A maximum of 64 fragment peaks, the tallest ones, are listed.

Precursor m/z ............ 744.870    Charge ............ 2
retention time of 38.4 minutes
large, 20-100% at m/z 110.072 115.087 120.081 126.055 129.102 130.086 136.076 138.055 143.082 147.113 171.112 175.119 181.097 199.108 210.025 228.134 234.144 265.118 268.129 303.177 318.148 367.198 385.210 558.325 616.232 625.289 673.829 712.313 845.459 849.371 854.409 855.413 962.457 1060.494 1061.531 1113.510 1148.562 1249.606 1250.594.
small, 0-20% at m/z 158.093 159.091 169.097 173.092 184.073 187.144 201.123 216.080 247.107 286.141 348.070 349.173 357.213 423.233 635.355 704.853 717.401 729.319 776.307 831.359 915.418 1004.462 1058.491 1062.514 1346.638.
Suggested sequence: AAPTSVLHSFEDSK (firm)
Elemental formula: C65H101N17O23
Calculated monoisotopic mass: 1487.7256 Da
Intensity explained: 49%
Bond coverage: 11 of 13
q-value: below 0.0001
Species: Ovis aries
Residues the ladder does not order: F10-E11
Ions assigned:
110.072,immonium H
115.087,a2
120.081,immonium F
129.102,y1-H2O
130.086,y1-NH3
143.082,b2
147.113,y1
234.144,y2
268.129,int(PTS-H2O)
286.141,int(PTS)
349.173,y3
385.210,int(PTSV)
625.289,y5
635.355,int(PTSVLH)
673.829,y12^2+
712.313,y6
831.359,y7-H2O
849.371,y7
962.457,y8
1061.531,y9
1148.562,y10
1249.606,y11
1346.638,y12

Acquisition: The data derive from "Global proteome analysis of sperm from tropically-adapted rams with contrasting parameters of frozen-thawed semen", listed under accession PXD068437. The origin of the sample is Ovis aries. Conditions of this sample: strain: hair sheep. Digest: trypsin. The instrument in this experiment was Q Exactive Plus.